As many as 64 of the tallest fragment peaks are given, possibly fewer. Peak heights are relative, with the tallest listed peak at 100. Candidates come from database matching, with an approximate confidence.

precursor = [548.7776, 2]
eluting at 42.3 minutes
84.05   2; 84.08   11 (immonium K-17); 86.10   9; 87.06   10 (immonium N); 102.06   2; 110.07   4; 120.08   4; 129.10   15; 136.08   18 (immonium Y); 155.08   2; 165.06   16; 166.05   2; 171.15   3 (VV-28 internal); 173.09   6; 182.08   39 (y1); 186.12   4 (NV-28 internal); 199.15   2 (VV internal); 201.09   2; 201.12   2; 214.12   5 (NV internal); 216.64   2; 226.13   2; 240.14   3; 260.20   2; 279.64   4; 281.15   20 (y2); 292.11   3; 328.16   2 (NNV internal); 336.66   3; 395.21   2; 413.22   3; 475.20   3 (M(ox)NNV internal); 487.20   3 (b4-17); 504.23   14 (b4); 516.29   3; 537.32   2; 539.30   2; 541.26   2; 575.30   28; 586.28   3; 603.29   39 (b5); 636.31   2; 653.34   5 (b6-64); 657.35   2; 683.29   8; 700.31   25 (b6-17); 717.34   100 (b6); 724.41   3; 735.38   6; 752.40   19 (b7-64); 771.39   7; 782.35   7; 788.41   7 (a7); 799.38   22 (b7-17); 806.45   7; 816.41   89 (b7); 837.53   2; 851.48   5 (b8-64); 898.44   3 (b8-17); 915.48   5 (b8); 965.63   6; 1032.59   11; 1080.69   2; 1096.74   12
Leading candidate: KM(ox)NNVNVVY, probability 99%
Modifications: oxidation on M2; Chemical formula: C47H77N13O15S; Monoisotopic mass: 1095.5383 Da; Error: +2.2 ppm; Matched intensity: 69%; Bond coverage: 5 of 8; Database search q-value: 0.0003; Source protein: Coiled-coil domain-containing protein 25 (CCDC25, Q86WR0); Residues: 84-92; Species: Homo sapiens; Measured neutral mass: 1095.541 Da; Order not fixed by the main ion series: K1-N4

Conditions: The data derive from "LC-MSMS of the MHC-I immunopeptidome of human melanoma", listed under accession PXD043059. Organism: Homo sapiens. Sample details: extract: MHC class I immunoprecipitated peptides. Undigested sample; no protease applied. Acquired on orbitrap.